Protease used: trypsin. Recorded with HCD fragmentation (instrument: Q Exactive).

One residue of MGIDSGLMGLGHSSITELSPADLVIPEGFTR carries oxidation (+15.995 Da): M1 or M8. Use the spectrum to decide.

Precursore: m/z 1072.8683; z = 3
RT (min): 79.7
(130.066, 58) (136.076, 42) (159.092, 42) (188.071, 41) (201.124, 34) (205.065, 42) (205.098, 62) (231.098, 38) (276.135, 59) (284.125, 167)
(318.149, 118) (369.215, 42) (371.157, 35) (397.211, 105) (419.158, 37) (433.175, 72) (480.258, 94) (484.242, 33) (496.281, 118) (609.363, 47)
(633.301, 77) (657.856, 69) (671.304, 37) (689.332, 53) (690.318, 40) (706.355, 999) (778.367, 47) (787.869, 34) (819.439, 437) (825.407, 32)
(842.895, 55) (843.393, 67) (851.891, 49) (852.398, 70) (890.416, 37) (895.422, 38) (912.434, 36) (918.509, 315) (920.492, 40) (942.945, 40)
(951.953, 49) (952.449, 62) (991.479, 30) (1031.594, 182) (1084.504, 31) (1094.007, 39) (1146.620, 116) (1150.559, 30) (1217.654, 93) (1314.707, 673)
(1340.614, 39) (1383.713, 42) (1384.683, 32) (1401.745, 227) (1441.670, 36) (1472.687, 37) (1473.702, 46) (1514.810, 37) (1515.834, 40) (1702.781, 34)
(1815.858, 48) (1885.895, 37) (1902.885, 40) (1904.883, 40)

Judged by b2 at 205.065, b3 at 318.149 and b4 at 433.175, the fit is to M1 and not to M8. The peptide is M(+15.99)GIDSGLMGLGHSSITELSPADLVIPEGFTR, with the modification on M1.

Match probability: 0.99
What each peak is:
m/z 480.258: y4
m/z 706.355: y6
m/z 819.439: y7
m/z 918.509: y8
m/z 1031.594: y9
m/z 1146.620: y10
m/z 1217.654: y11
m/z 1314.707: y12
m/z 657.856: y12++
m/z 1401.745: y13
m/z 1514.810: y14
m/z 205.065: b2
m/z 318.149: b3
m/z 433.175: b4
m/z 690.318: b7
m/z 1472.687: b15
m/z 1702.781: b17
m/z 851.891: b17++
m/z 1815.858: b18
m/z 1902.885: b19
m/z 951.953: b19++
m/z 689.332: y6-NH3
m/z 1383.713: y13-H2O
m/z 920.492: y17-H2O++
m/z 671.304: b14-H2O++
m/z 778.367: b16-H2O++
m/z 842.895: b17-H2O++
m/z 942.945: b19-H2O++
m/z 991.479: b20-H2O++
m/z 1084.504: b22-H2O++
m/z 201.124: int SI
m/z 205.098: int GF
m/z 231.098: int TE
m/z 284.125: int PAD
m/z 369.215: int LSPA
m/z 371.157: int SPAD
m/z 397.211: int PADL
m/z 496.281: int PADLV
m/z 609.363: int PADLVI
m/z 843.393: b17-H2O++ 13C
m/z 852.398: b17++ 13C
m/z 952.449: b19++ 13C
m/z 1473.702: b15 13C